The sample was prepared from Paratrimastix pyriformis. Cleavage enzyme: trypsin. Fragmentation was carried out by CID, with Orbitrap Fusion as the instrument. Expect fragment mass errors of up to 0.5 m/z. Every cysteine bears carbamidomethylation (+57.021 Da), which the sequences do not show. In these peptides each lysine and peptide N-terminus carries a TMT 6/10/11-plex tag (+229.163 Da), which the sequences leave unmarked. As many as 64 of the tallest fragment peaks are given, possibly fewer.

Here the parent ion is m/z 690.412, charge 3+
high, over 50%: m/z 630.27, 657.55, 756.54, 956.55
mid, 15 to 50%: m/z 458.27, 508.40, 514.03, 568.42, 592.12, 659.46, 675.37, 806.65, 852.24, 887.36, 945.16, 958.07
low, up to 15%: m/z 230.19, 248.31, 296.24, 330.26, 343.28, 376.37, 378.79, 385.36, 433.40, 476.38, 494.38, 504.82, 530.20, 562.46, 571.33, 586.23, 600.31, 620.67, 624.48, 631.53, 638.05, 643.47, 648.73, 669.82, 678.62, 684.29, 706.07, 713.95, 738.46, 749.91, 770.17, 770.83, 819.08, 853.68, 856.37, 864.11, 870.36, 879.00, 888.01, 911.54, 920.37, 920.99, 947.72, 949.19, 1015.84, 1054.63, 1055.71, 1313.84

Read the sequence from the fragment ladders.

For the precursor at m/z 690.412 in charge state 3+, the neutral mass is 2068.214 Da.

Start at 19.018 (water plus a proton) and follow the y series from the C-terminus:
y1 376.37: +357.35 = K(+229.16)
y2 433.40: +57.03 = G
y3 562.46: +129.06 = E
y4 659.46: +97.00 = P
y5 756.54: +97.08 = P
y(n) 1054.63: +298.09 = a gap, not read here
MH+ minus the last y ion: 1014.59 = a gap, not read here

b ions, from the N-terminus, starting at a proton (1.007):
b1 343.28: +342.27 = L/I with the terminal +229.16
b2 458.27: +114.99 = D
b3 571.33: +113.06 = L/I
b5 1015.84: +444.51 = perhaps K(+229.16) + S (order unknown)
b(n) 1313.84: +298.00 = a gap, not read here

The steps fix LDL{444.51}{298.00}PPEGK, where a mass stands for residues that they leave open. Each L may be isoleucine.

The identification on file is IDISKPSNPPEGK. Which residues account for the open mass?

444.51: SK[TMT6plex], 444.290 by calculation
298.00: PSN, 298.128 by calculation
Whole peptide: calculated 2068.214 Da, measured 2068.214.

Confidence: 99%
Ion assignments: 343.28 b1, 376.37 y1, 378.79 y5^2+, 433.40 y2, 458.27 b2, 508.40 b5^2+, 562.46 y3, 571.33 b3, 648.73 b8-H2O^2+, 657.55 b8^2+, 659.46 y4, 706.07 b9^2+, 738.46 y5-H2O, 749.91 y10^2+, 756.54 y5, 806.65 y11^2+, 819.08 b11^2+, 864.11 y12^2+, 1015.84 b5, 1054.63 y8, 1055.71 y8 isotope, 1313.84 b8